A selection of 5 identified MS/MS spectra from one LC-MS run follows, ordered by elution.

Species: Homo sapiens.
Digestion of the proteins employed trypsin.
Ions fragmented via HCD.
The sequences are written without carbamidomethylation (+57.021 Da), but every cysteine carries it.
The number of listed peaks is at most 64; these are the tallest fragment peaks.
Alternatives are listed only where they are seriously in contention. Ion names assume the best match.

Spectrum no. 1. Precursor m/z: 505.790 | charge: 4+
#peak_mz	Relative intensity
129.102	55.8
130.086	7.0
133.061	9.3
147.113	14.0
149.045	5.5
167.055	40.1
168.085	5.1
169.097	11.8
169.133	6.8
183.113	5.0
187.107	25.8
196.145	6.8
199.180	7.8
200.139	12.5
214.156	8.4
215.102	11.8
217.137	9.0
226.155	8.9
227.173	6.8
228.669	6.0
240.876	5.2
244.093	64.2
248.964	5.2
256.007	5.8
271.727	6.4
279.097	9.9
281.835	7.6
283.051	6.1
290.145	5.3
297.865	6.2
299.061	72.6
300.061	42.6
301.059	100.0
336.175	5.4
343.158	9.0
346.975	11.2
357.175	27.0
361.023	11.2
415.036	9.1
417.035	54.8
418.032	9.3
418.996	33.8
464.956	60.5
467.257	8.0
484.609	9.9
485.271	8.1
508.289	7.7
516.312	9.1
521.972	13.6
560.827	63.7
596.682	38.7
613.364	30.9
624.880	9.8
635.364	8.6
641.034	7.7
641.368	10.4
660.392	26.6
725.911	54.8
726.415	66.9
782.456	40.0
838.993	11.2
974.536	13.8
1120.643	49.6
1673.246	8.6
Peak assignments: 147.113 [y1], 516.312 [y5], 613.364 [y6], 1120.643 [y12], 560.827 [y12 2+], 624.880 [y13 2+], 660.392 [y14 2+], 725.911 [y15 2+], 782.456 [y16 2+], 521.972 [y16 3+], 838.993 [y17 2+], 215.102 [b2], 343.158 [b3], 129.102 [y1-H2O], 130.086 [y1-NH3], 187.107 [a2], 357.175 [int DQI], 467.257 [int PPSGK], 508.289 [int PAGGPK], 726.415 [y15 2+ isotope]
Sequence: VDQIIMAKPAGGPKPPSGKK at M+1 (probable, 90%)
Molecular formula: C90H155N25O25S
Calculated mass: 2018.1347 Da
Protein's organism: Homo sapiens

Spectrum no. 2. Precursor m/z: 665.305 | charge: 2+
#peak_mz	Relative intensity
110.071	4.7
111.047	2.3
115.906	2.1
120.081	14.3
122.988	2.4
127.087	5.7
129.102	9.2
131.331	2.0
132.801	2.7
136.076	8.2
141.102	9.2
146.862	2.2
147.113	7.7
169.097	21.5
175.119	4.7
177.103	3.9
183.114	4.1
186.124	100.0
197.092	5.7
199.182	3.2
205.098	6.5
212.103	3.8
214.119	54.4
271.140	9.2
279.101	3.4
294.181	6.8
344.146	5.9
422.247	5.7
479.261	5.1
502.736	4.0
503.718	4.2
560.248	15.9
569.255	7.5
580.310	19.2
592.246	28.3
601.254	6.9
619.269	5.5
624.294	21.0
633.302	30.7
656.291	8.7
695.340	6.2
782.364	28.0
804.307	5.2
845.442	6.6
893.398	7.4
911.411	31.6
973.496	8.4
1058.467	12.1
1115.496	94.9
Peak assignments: 147.113 [y1], 294.181 [y2], 422.247 [y4], 479.261 [y5], 580.310 [y6], 695.340 [y7], 782.364 [y8], 911.411 [y9], 1058.467 [y10], 1115.496 [y11], 214.119 [b2], 271.140 [b3], 129.102 [y1-H2O], 893.398 [y9-H2O], 197.092 [b2-NH3], 186.124 [a2], 656.291 [precursor-NH3 2+], 177.103 [int GF-CO], 205.098 [int GF], 120.081 [immonium F]
Sequence: NVGFESDTGGAFK at M+1 (probable, 90%)
Molecular formula: C58H85N15O21
Calculated mass: 1327.6044 Da
Protein's organism: Homo sapiens

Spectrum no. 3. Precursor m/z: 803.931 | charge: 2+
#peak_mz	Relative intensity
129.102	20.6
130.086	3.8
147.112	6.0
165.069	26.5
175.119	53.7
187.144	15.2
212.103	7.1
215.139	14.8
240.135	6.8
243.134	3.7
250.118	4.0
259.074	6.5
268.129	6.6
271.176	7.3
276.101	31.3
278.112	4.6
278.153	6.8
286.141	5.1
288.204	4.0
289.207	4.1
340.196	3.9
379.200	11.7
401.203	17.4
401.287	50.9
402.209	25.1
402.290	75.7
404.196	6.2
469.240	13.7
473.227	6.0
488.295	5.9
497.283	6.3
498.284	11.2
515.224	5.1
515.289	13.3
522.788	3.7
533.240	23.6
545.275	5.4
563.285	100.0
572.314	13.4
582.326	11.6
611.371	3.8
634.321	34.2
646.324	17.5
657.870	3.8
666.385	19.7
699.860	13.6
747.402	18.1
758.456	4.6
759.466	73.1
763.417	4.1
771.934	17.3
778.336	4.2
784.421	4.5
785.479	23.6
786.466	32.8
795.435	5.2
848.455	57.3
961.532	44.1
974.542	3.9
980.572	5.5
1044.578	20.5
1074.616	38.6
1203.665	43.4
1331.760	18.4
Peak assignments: 147.112 [y1], 278.153 [y2], 379.200 [y3], 563.285 [y5], 634.321 [y6], 747.402 [y7], 848.455 [y8], 961.532 [y9], 1074.616 [y10], 1203.665 [y11], 1331.760 [y12], 666.385 [y12 2+], 276.101 [b2], 404.196 [b3], 533.240 [b4], 646.324 [b5], 1044.578 [b9], 522.788 [b9 2+], 129.102 [y1-H2O], 130.086 [y1-NH3], 545.275 [y5-H2O], 657.870 [y12-NH3 2+], 212.103 [b2-CH4SO], 259.074 [b2-NH3], 340.196 [b3-CH4SO], 469.240 [b4-CH4SO], 515.224 [b4-H2O], 582.326 [b5-CH4SO], 980.572 [b9-CH4SO], 771.934 [precursor-CH4SO 2+], 187.144 [int IT-CO], 215.139 [int IT], 243.134 [int EI], 268.129 [int PST-H2O], 286.141 [int PST]
Sequence: M[Oxidation]QKEIITLAPSTMK (confident, 99%)
Molecular formula: C69H123N17O22S2
Calculated mass: 1605.8470 Da
Protein's organism: Homo sapiens

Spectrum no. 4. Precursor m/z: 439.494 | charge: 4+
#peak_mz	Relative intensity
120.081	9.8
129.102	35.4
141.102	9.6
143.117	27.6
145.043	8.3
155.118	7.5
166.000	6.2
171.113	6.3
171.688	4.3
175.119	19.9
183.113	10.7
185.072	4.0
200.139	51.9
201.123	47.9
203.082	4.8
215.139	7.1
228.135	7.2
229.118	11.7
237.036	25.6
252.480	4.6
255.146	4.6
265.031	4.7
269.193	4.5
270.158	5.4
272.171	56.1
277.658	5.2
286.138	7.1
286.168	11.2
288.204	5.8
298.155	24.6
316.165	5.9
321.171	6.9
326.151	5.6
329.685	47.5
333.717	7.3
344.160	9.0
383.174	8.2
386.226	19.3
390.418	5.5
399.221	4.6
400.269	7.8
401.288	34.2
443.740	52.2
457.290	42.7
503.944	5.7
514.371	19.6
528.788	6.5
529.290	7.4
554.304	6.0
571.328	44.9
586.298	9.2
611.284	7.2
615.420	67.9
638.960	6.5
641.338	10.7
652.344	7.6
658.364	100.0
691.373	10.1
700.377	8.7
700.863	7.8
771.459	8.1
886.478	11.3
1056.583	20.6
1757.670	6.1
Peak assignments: 175.119 [y1], 272.171 [y2], 400.269 [y3], 457.290 [y4], 571.328 [y5], 286.168 [y5 2+], 658.364 [y6], 329.685 [y6 2+], 771.459 [y7], 386.226 [y7 2+], 886.478 [y8], 443.740 [y8 2+], 1056.583 [y10], 528.788 [y10 2+], 586.298 [b4], 255.146 [y2-NH3], 554.304 [y5-NH3], 277.658 [y5-NH3 2+], 641.338 [y6-NH3], 321.171 [y6-NH3 2+], 143.117 [int IG-CO], 171.113 [int IG], 183.113 [int LS-H2O], 201.123 [int LS], 229.118 [int LD], 286.138 [int GLD], 399.221 [int IGLD], 529.290 [y10 2+ isotope]
Sequence: [Carbamyl]-N[Deamidated]LKWIGLDLSNGKPR (confident, 99%)
Molecular formula: C78H127N23O23
Calculated mass: 1753.9475 Da
Protein's organism: Homo sapiens

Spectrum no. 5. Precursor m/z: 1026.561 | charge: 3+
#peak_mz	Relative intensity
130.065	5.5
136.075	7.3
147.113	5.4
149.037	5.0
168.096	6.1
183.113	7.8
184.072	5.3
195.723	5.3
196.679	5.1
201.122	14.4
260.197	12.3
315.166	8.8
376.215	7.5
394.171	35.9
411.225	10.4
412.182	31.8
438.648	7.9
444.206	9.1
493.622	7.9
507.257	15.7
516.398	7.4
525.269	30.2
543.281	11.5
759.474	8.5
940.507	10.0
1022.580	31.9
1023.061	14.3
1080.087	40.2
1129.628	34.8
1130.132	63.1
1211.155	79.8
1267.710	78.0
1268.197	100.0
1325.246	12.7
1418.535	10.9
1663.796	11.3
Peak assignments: 147.113 [y1], 260.197 [y2], 759.474 [y6], 1022.580 [y17 2+], 1080.087 [y18 2+], 1129.628 [y19 2+], 1211.155 [y20 2+], 1267.710 [y21 2+], 201.122 [a2], 136.075 [immonium Y], 1130.132 [y19 2+ isotope]
Sequence: EVDSLLYVDTDILFLRPVDDIWSLLK (probable, 90%)
Molecular formula: C144H225N31O43
Calculated mass: 3076.6373 Da
Protein's organism: Homo sapiens